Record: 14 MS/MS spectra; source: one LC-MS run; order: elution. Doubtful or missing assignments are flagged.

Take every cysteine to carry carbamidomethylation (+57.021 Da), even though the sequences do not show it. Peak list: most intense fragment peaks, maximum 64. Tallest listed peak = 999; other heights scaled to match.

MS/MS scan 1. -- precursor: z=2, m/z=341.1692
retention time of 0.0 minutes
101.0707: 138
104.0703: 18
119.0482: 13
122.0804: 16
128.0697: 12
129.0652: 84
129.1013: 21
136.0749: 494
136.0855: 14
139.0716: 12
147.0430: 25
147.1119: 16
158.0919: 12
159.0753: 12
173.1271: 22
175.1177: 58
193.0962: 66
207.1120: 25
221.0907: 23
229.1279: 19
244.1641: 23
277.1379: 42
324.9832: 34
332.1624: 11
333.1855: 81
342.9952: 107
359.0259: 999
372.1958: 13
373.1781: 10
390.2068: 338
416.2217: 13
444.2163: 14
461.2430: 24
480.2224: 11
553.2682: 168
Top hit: GAYGSAR
ID confidence: likely, 70%
Close rivals: none
Neutral mass: 680.324 Da
Peak labels: a2 = 101.07, b2 = 129.07, imm. Y = 136.07, y1-NH3 = 158.09, SA internal = 159.08, y1 = 175.12, YG-CO internal = 193.10, YG internal = 221.09, y2-NH3 = 229.13, y5++ = 277.14, prec-H2O++ = 332.16, y3 = 333.19, y4-H2O = 372.20, y4-NH3 = 373.18, y4 = 390.21, y5 = 553.27

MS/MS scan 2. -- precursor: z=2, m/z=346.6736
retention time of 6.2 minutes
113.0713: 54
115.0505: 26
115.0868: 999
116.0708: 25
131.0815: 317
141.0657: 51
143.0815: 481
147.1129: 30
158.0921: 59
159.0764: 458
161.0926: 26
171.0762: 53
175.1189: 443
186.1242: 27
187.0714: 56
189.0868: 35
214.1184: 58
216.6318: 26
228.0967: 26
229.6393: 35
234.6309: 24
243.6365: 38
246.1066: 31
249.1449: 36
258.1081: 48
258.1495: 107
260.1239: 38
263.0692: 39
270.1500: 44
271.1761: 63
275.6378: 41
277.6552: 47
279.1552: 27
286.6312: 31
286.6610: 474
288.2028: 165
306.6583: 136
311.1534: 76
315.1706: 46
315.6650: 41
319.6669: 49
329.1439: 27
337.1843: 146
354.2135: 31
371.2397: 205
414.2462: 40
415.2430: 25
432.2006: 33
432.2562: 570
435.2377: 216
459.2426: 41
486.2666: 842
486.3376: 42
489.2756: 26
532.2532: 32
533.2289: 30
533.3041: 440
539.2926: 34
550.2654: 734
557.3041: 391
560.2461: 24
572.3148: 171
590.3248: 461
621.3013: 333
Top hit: unidentified
Neutral mass: 691.333 Da

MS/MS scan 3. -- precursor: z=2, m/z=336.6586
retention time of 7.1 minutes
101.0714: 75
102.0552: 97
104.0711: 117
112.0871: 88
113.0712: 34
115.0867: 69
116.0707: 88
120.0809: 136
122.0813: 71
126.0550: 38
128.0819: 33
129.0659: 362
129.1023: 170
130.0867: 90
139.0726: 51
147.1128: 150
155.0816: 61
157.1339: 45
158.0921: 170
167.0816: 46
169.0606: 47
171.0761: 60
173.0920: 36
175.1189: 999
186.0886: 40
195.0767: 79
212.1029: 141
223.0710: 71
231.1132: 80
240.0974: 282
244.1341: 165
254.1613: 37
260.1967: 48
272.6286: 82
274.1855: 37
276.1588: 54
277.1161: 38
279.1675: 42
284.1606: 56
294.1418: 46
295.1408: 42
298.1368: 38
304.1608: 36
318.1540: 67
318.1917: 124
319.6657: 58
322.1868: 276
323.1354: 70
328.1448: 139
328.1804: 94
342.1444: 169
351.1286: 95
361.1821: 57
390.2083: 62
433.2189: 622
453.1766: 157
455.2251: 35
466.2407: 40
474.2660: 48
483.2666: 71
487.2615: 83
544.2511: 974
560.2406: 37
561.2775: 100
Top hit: unknown
Neutral mass: 671.303 Da

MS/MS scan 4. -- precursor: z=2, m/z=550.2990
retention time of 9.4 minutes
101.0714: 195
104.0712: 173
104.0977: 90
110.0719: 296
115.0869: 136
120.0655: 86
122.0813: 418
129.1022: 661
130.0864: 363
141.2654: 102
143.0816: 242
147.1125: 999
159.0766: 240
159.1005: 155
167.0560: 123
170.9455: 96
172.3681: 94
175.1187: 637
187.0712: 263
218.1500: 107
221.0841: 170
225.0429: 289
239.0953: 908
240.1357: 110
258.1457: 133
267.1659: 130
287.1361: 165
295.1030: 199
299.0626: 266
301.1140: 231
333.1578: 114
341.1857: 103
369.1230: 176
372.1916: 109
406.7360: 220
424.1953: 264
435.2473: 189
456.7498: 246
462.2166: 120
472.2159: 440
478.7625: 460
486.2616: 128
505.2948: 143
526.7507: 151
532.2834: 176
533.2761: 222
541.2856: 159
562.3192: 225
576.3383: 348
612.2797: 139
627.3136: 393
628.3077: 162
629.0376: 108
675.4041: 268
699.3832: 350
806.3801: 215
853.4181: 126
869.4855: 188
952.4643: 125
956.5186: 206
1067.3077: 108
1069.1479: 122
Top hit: unassigned
Neutral mass: 1098.583 Da

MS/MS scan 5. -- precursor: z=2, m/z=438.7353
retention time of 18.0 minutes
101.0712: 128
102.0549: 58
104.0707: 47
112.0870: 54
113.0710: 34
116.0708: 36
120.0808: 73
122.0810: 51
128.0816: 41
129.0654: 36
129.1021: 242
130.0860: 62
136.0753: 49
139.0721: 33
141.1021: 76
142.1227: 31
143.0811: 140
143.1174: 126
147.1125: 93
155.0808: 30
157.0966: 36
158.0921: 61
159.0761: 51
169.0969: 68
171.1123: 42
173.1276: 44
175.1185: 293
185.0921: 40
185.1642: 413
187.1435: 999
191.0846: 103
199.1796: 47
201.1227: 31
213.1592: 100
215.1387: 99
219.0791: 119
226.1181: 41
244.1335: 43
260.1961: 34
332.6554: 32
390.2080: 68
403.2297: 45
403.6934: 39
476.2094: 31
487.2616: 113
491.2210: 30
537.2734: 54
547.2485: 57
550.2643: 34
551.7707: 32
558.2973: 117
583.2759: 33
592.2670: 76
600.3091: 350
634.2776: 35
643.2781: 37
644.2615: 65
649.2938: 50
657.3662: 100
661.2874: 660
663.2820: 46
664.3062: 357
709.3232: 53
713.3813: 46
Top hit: VINM[Oxidation]VER
ID confidence: toss-up, 60%
Close rivals: none
Neutral mass: 875.456 Da
Peak labels: imm. E = 102.05, imm. R-NH3 = 112.09, y1-NH3 = 158.09, y1 = 175.12, a2 = 185.16, b2 = 213.16, y5++ = 332.66, y3 = 403.23, y4 = 550.26, y5-CH4SO = 600.31, y5 = 664.31

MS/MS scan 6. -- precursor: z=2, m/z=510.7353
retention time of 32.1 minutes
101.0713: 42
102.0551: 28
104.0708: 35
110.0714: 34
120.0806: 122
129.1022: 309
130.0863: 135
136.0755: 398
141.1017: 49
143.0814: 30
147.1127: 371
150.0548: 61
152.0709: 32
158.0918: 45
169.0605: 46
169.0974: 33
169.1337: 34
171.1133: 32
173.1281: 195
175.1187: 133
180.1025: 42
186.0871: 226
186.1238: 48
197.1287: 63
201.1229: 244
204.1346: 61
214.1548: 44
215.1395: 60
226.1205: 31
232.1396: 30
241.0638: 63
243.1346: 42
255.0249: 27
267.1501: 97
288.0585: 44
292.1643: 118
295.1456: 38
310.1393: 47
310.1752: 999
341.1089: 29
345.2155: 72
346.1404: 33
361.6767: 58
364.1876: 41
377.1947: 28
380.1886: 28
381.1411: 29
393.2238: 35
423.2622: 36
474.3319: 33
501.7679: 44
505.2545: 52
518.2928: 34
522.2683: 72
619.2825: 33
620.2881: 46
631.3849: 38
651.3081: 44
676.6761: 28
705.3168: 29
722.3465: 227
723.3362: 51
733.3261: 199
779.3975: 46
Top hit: unidentified
Neutral mass: 1019.456 Da

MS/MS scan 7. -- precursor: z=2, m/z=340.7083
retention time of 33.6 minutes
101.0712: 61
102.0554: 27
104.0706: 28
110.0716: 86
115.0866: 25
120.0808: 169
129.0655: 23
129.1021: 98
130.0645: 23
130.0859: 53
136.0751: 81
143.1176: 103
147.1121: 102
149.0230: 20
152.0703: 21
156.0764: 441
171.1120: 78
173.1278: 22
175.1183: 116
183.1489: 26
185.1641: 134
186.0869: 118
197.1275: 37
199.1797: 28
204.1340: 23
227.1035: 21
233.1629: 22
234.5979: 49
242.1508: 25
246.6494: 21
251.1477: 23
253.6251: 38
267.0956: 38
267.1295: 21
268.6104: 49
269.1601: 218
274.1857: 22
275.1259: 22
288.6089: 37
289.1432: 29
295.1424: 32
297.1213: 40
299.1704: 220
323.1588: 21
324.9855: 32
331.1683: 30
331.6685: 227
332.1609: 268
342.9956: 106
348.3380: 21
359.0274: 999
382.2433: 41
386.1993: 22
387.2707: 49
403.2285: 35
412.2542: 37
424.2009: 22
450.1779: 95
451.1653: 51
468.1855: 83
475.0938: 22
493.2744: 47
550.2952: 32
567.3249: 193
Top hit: not identified
Neutral mass: 679.402 Da

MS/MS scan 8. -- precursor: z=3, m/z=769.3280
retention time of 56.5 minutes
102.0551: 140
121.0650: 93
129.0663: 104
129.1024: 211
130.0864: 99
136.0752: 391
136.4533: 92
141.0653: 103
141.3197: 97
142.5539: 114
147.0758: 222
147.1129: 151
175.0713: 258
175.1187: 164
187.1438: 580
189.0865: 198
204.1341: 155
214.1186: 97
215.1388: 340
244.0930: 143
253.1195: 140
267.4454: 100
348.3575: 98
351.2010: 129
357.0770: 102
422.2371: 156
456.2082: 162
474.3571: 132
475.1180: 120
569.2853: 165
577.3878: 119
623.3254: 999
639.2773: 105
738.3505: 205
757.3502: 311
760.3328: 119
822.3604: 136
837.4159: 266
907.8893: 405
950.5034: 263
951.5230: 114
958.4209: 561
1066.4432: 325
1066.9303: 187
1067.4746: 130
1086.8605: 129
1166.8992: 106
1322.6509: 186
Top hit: SSSETGDEERDQVEGYDAFGK
ID confidence: very likely, 90%
Close rivals: none
Modifications: none; Mass error: +0.1 ppm; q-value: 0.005; Neutral mass: 2304.962 Da; Order not fixed by the main ion series: S3-E4, G6-E14, G15-D17
Peak labels: imm. E = 102.06, y1-H2O = 129.10, y1-NH3 = 130.09, imm. Y = 136.08, a2 = 147.08, y1 = 147.11, b2 = 175.07, y2 = 204.13, b3-H2O = 244.09, y3 = 351.20, y4 = 422.24, y7 = 757.35, y16++ = 907.89, y17++ = 958.42, y19++ = 1066.44

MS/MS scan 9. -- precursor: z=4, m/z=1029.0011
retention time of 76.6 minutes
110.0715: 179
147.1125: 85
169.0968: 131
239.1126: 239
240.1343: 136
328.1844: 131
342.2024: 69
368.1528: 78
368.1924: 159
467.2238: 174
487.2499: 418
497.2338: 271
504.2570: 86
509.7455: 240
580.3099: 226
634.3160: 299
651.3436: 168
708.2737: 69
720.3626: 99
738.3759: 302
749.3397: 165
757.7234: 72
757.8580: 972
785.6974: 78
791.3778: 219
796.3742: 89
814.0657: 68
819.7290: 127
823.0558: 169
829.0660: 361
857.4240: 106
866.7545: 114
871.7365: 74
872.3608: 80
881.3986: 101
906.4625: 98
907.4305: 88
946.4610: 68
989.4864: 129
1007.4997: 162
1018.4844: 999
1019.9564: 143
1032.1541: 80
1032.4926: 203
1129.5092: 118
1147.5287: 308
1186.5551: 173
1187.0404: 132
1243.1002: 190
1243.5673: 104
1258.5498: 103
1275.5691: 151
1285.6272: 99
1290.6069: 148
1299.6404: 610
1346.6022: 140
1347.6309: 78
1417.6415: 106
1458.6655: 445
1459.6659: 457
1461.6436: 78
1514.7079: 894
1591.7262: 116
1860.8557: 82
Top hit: unknown
Neutral mass: 4111.975 Da

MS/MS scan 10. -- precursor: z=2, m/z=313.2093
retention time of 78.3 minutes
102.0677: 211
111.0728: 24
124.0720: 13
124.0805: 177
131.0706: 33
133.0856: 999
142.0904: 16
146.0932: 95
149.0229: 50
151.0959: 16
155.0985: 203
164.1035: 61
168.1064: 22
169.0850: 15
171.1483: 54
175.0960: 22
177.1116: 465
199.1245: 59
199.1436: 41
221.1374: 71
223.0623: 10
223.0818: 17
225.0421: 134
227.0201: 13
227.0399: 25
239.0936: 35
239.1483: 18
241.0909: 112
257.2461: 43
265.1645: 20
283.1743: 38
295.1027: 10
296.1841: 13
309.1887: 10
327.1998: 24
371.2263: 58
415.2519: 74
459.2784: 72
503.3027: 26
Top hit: not identified
Neutral mass: 624.404 Da

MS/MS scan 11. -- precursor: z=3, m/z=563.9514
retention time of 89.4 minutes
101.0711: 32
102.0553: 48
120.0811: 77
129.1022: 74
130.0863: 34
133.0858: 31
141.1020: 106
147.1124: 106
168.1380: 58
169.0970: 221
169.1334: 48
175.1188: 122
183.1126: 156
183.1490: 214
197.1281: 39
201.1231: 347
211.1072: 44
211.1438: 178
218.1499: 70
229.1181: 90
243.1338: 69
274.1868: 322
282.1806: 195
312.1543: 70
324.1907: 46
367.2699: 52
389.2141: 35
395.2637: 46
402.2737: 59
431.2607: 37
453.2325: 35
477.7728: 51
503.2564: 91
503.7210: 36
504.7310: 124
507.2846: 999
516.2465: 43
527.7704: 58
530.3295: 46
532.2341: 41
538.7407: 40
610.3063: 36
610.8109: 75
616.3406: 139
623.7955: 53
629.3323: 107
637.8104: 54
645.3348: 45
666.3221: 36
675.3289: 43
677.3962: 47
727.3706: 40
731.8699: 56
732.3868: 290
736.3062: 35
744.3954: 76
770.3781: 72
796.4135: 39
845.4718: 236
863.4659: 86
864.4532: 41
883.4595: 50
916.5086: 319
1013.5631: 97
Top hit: unknown
Neutral mass: 1688.832 Da

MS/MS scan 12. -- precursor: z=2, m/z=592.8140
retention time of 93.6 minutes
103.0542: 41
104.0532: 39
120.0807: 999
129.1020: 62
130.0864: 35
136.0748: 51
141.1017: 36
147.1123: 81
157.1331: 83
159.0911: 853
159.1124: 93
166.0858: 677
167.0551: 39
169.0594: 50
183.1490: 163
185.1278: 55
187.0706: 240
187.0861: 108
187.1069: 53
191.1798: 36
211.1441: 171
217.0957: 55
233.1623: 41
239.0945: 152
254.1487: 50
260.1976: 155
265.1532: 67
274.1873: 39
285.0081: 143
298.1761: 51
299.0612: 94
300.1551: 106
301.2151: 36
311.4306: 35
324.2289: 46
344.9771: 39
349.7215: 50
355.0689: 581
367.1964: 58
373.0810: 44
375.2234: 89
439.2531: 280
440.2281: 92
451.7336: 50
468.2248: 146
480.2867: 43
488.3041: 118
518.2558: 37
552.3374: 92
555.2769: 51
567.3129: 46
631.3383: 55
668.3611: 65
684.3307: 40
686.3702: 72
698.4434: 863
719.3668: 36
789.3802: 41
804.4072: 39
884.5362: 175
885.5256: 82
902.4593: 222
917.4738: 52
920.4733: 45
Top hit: LPLSSSTFSVF
ID confidence: very likely, 85%
Close rivals: none
Modifications: none; Mass error: +0.8 ppm; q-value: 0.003; Source protein: AP complex subunit sigma (Mp_6g09610, A0AAF6BQA3); Neutral mass: 1183.613 Da; Order not fixed by the main ion series: L1-P2, S4-T7, F8-S9
Peak labels: imm. F = 120.08, y1 = 166.09, a2 = 183.15, b2 = 211.14, y2 = 265.15, PLS internal = 298.18, b3 = 324.23, b5-H2O = 480.29, b6-H2O = 567.31, b7-H2O = 668.36, b7 = 686.37, b9-H2O = 902.46, b9 = 920.47
Probable second peptide in the scan: EGLWPILDLK/2 at m/z 592.34, with y1 = 147.11, b2 = 187.07, y2 = 260.20, b3 = 300.16, y3 = 375.22, y4 = 488.30, y6 = 698.44

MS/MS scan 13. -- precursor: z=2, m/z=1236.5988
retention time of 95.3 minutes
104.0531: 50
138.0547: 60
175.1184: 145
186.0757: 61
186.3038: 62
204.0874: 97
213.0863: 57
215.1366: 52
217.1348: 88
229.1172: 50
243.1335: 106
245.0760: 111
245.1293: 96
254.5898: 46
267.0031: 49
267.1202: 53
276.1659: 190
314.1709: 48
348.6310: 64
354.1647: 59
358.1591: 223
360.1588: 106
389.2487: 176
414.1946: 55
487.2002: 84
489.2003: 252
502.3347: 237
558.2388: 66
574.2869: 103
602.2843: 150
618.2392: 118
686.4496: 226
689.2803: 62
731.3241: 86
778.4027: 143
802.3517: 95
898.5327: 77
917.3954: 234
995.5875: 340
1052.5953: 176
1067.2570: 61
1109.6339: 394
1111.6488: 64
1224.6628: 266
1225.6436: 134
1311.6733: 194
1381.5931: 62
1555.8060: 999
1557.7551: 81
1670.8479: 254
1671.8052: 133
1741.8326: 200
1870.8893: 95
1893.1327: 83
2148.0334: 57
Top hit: unassigned
Neutral mass: 2471.183 Da

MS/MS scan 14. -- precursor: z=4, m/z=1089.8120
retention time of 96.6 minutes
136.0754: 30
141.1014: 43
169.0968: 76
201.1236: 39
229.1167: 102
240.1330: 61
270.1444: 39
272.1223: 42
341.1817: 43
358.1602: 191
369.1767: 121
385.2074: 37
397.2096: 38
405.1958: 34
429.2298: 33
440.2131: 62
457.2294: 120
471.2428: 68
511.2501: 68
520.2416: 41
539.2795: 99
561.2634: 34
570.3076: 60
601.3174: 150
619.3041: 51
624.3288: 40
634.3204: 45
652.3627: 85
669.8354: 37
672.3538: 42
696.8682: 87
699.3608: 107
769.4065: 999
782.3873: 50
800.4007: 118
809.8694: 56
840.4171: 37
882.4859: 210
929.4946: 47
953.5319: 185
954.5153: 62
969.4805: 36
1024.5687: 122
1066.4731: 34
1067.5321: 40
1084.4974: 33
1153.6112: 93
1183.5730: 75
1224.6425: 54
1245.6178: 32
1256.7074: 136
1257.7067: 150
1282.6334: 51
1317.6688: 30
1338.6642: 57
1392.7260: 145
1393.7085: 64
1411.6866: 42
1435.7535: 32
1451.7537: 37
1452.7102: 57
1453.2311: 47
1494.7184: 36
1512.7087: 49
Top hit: no confident match
Neutral mass: 4355.219 Da

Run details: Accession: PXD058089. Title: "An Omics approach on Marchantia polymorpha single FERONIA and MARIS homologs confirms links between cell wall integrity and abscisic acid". The sample under study is from Marchantia polymorpha. Recorded for this sample: run type: fraction series; material: thallus with rhizoids; pooled conditions: Tak-1, Tak-2, Mpfer-1, Mpmri-1; extract: strong cation exchange fractionation; fraction: SCX fraction 6. The enzyme used for digestion was trypsin. Mass spectrometer: Q Exactive Plus. Fragmentation method: HCD.